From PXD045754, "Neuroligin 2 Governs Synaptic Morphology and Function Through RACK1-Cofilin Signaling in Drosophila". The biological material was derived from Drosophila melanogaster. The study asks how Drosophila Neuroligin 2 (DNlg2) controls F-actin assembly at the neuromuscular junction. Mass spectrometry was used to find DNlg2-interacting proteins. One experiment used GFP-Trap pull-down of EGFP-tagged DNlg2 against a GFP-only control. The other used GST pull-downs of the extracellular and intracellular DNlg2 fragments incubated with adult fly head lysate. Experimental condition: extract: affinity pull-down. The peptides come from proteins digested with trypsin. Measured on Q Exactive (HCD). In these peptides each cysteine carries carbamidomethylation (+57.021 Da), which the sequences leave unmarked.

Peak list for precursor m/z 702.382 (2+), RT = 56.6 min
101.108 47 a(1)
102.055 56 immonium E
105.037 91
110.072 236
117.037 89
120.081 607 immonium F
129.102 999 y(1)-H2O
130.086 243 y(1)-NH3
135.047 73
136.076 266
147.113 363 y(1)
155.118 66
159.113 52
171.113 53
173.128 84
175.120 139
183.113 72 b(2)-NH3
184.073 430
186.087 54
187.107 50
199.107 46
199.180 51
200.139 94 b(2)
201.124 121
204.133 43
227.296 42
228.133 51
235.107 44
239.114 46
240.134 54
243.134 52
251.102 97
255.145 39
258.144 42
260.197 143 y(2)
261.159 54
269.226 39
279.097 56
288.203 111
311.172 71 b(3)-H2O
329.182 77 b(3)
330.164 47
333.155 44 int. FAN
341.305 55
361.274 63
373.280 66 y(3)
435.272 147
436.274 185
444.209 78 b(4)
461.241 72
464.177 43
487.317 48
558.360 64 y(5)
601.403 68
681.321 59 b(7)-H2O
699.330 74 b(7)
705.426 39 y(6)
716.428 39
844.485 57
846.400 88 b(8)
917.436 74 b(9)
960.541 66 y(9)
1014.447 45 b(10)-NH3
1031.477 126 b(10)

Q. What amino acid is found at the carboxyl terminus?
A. K = lysine.

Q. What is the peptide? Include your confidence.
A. KAEDGPTFANLLK
Conf.: 99%

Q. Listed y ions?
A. y1, y2, y3, y5, y6 and y9.